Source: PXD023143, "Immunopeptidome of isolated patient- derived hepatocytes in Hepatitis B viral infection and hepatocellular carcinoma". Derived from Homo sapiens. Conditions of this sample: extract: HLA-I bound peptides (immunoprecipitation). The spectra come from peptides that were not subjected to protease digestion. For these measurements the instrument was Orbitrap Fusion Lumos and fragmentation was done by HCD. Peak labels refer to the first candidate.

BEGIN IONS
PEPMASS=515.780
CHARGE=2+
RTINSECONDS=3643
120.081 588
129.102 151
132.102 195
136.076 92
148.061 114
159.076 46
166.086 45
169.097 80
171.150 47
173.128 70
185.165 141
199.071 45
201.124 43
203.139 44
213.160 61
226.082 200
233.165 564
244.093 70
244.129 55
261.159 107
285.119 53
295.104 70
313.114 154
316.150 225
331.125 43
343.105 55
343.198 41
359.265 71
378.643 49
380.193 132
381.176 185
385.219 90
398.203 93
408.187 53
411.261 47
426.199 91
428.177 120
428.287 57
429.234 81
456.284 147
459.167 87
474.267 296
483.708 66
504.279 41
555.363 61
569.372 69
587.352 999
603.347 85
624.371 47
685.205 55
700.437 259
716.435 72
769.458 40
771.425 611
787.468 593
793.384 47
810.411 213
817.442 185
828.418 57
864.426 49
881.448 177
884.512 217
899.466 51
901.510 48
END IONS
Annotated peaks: y1+ +L 132.102, y2+ +A 203.139, y4+ +RD 474.267, y5+ +L 587.352, y6+ +I 700.437, y7+ +S 787.468, y8+ +N 901.510, b2+ +EN 244.093, b3+ +S 331.125, b7+ 828.418, b8+ +A 899.466, y7-H2O+ 769.458, b2-H2O+ 226.082, b3-H2O+ 313.114, b4-H2O+ 426.199, b7-H2O+ 810.411, b8-H2O+ 881.448, internal LRD 385.219
Suggested sequence: ENSILRDAL
Confidence: near certain, 99%
Modified residues: none | Elemental formula: C43H75N13O16 | Calculated mass: 1029.5455 Da | Matched intensity: 40% | Cleavages seen: 7 of 8 | Protein: Ribosome-binding protein 1 (RRBP1, Q9P2E9) | Measured neutral mass: 1029.545 Da